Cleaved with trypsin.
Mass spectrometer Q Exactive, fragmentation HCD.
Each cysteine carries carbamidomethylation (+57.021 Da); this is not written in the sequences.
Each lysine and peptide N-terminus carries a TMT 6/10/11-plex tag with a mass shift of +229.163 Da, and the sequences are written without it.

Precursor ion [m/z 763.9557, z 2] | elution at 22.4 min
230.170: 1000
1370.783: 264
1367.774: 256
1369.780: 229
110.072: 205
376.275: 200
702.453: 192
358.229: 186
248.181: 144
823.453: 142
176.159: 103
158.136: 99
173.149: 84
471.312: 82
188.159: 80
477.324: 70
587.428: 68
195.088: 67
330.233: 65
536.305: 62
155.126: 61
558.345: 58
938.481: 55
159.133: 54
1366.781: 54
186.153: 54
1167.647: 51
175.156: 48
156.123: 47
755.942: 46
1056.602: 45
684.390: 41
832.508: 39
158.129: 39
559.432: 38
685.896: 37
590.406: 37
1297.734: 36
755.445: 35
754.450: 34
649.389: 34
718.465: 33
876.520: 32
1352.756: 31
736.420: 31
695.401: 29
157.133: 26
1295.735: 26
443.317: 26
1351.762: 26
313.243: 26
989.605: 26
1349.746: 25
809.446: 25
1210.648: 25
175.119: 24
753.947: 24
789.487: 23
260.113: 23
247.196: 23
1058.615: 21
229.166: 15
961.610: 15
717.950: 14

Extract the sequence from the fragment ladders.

For precursor m/z 763.9557 and charge 2+: neutral mass 1525.897 Da.

y-ion series, C-terminus onward, starting at 19.018 (water plus a proton):
y1 376.275: +357.257 = K(+229.16)
y2 477.324: +101.049 = T
y3 590.406: +113.082 = L/I
y4 718.465: +128.059 = Q
y5 832.508: +114.043 = N
y7 1056.602: +224.094 = possibly H + S (order not shown)
What is left from the last y ion to MH+: 470.30 = possibly L/I + Q, after taking off the terminal +229.16 (order not shown)

b series, N-terminal residue first, counted from a proton (1.007):
b1 358.229: +357.222 = Q with the terminal +229.16
b2 471.312: +113.083 = L/I
b3 558.345: +87.033 = S
b4 695.401: +137.056 = H
b5 809.446: +114.045 = N

This spectrum was matched to QLSHNQLTK, which has a computed mass of 1525.898 Da. Telling L from I takes more than these masses.

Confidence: firm, 99%
Fragment ions: imm H (110.072), whole tag (230.170), a_1 (330.233), b_1 (358.229), y_1 (376.275), a_2 (443.317), b_2 (471.312), y_2 (477.324), b_3 (558.345), y_3 (590.406), b_4 (695.401), y_4 (718.465), precursor-NH3^2 (755.445), precursor-NH3^2 13C (755.942), b_5 (809.446), y_5 (832.508), y_7 (1056.602)